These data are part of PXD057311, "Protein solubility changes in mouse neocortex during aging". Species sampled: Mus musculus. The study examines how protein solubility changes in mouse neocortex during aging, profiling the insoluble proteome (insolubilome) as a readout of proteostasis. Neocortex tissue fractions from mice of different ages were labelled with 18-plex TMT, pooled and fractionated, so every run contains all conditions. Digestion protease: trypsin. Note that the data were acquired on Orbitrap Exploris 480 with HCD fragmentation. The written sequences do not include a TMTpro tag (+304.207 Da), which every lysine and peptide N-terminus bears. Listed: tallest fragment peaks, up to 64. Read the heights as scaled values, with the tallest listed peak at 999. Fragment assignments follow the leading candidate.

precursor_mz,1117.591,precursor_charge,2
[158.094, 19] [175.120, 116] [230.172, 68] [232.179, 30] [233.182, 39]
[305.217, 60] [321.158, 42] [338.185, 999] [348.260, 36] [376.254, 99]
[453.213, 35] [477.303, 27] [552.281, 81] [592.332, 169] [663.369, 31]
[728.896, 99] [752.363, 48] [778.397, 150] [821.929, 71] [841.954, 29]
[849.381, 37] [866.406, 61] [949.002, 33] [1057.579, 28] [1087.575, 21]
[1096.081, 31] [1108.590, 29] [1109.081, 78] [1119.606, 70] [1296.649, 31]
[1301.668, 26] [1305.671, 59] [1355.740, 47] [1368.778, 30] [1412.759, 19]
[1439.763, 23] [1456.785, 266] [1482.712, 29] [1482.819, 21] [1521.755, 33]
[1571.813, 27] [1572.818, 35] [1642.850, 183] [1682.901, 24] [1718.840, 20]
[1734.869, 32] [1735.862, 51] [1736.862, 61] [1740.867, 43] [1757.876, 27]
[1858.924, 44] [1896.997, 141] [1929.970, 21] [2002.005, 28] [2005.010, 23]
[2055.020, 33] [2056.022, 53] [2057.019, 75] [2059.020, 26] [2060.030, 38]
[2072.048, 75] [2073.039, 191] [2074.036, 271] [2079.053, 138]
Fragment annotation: {"175.120": "y1 +R", "338.185": "y2 +Y", "453.213": "y3 +D", "552.281": "y4 +V", "752.363": "y6 +AE", "866.406": "y7 +N", "1355.740": "y9 +GK", "1456.785": "y10 +T", "728.896": "y10 2+", "1571.813": "y11 +D", "1642.850": "y12 +A", "821.929": "y12 2+", "1757.876": "y13 +D", "1858.924": "y14 +T", "376.254": "b1 +A", "477.303": "b2 +T", "592.332": "b3 +D", "663.369": "b4 +A", "778.397": "b5 +D", "1368.778": "b8 +TGK", "1482.819": "b9 +N", "1682.901": "b11 +AE", "841.954": "b11 2+", "1896.997": "b13 +VD", "949.002": "b13 2+", "158.094": "y1-NH3", "321.158": "y2-NH3", "849.381": "y7-NH3", "1439.763": "y10-NH3", "348.260": "a1", "1108.590": "p-H2O 2+", "1109.081": "p-NH3 2+", "305.217": "intact tag", "1572.818": "y11 13C"}
Proposed sequence: ATDADTGKNAEVDYR [confident]
PTMs: only the fixed ones; Calculated monoisotopic mass: 2233.1472 Da; Cleavages seen: 12 of 14; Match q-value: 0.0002; Protein's organism: Mus musculus; Measured neutral mass: 2233.167 Da